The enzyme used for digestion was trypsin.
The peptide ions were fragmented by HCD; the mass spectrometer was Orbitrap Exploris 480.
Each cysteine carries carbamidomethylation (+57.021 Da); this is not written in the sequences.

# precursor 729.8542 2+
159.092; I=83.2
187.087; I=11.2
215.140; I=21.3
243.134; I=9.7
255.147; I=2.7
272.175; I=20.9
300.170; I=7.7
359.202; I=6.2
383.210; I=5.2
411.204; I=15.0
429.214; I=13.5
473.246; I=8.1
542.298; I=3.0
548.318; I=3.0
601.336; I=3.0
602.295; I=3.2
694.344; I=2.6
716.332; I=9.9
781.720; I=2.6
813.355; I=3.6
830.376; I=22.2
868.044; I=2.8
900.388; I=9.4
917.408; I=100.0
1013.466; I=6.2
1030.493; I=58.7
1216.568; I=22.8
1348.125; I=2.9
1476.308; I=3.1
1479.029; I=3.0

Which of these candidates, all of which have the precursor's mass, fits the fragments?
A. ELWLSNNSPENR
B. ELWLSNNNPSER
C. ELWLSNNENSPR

Candidate C. Per candidate, the matched b and y ions number 9 for A, 9 for B and 12 for C.

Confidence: secure, 99%
Fragment annotation: 159.092 -> immonium W, 215.140 -> a(2), 243.134 -> b(2), 255.147 -> y(2)-NH3, 272.175 -> y(2), 300.170 -> internal LW, 359.202 -> y(3), 411.204 -> b(3)-H2O, 429.214 -> b(3), 473.246 -> y(4), 542.298 -> b(4), 602.295 -> y(5), 716.332 -> y(6), 813.355 -> y(7)-NH3, 830.376 -> y(7), 900.388 -> y(8)-NH3, 917.408 -> y(8), 1013.466 -> y(9)-NH3, 1030.493 -> y(9), 1216.568 -> y(10)